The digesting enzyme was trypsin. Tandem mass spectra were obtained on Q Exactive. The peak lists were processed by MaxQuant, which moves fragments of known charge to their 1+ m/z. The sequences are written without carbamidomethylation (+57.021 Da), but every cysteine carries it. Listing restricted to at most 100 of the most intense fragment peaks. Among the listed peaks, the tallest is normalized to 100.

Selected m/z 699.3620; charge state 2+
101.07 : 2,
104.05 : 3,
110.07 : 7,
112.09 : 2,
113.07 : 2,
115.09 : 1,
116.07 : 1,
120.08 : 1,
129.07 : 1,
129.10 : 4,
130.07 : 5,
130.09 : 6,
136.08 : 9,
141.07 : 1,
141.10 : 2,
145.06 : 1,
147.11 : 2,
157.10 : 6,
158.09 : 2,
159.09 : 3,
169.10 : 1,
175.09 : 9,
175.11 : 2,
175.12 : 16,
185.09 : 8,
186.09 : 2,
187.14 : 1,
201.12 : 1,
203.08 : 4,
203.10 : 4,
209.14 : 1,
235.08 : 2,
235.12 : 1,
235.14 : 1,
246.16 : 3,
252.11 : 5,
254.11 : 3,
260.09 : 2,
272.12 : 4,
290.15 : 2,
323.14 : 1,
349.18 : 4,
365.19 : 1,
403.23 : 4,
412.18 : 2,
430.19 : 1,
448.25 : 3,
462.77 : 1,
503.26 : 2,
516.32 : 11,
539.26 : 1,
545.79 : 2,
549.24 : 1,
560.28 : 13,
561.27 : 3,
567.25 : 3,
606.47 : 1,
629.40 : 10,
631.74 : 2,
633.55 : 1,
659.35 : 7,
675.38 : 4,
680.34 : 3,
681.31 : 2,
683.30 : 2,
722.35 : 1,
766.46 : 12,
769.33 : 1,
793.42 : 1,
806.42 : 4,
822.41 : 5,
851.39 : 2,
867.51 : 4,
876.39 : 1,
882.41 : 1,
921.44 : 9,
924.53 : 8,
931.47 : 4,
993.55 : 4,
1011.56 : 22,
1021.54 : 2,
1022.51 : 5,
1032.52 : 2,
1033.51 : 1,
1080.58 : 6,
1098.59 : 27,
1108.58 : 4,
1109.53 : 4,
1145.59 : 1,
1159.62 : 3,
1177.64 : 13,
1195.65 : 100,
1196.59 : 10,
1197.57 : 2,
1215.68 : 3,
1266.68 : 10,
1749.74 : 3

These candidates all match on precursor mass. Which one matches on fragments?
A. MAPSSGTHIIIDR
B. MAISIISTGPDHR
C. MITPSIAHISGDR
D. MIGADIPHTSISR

MAPSSGTHIIIDR, labeled A. Series b and y, matched ions: 17 for A, 4 for B, 4 for C and 2 for D.

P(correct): 0.99
Fragment ions: imm. M = 104.05, imm. H = 110.07, imm. R-17 = 112.09, int(AP-28) = 141.10, int(SG) = 145.06, int(PS-28) = 157.10, y1-17 = 158.09, int(AP) = 169.10, a2 = 175.09, y1 = 175.12, int(PS) = 185.09, b2 = 203.08, y2 = 290.15, y3 = 403.23, int(PSSGT) = 430.19, y8^2 = 462.77, y4 = 516.32, b11-18^2 = 545.79, y5 = 629.40, y6 = 766.46, b8 = 769.33, y7 = 867.51, b9 = 882.41, y8 = 924.53, y9-18 = 993.55, y9 = 1011.56, y10-18 = 1080.58, y10 = 1098.59, b11 = 1108.58, y11-18 = 1177.64, y11 = 1195.65, y12 = 1266.68